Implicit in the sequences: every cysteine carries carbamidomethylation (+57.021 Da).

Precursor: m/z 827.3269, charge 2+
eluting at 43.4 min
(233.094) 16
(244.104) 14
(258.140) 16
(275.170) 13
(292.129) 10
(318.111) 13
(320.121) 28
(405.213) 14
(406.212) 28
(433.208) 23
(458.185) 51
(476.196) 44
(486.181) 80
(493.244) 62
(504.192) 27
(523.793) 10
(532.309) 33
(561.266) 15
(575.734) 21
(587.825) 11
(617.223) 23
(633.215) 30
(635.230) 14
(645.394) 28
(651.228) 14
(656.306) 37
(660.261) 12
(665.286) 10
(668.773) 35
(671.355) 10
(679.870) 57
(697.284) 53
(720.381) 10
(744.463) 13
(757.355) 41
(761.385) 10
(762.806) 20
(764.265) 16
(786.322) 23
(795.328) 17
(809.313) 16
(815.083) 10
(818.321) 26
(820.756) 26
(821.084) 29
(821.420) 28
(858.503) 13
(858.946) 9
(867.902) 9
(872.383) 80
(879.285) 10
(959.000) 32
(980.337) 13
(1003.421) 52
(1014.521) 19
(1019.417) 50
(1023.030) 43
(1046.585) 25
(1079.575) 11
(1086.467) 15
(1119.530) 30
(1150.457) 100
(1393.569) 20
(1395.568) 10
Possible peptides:
1) EMGWM[Oxidation]MDTYSMQK: likely
2) EMGWMM[Oxidation]DTYSMQK: long shot
Protein: Glutamate dehydrogenase (NEF87_004432, A0ABY6HZ48) | Neutral mass: 1652.639 Da
Annotation (top candidate): a2 233.09, y2 275.17, b3 318.11, y3 406.21, a4 476.20, b4-H2O 486.18, y4 493.24, b4 504.19, y9^2 575.73, b5-H2O 633.22, b5 651.23, y5 656.31, y10-NH3^2 660.26, y11-CH4SO^2 665.29, y10^2 668.77, y11^2 697.28, y6 757.36, y12^2 762.81, b6-H2O 764.27, parent-CH4SO^2 795.33, parent-H2O^2 818.32, y7 872.38, b7-H2O 879.29, b8-H2O 980.34, y8 1003.42, y9-CH4SO 1086.47, y9 1150.46, y11 1393.57

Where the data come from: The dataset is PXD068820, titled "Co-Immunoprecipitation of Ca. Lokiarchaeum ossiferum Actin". Taxon: Candidatus Lokiarchaeum ossiferum. Recorded for this sample: material: formaldehyde-crosslinked cell lysate; treatment: IgG beads (control); extract: immunoprecipitation, on-bead digest. Cleavage enzyme: trypsin. Tandem mass spectra were obtained on timsTOF HT.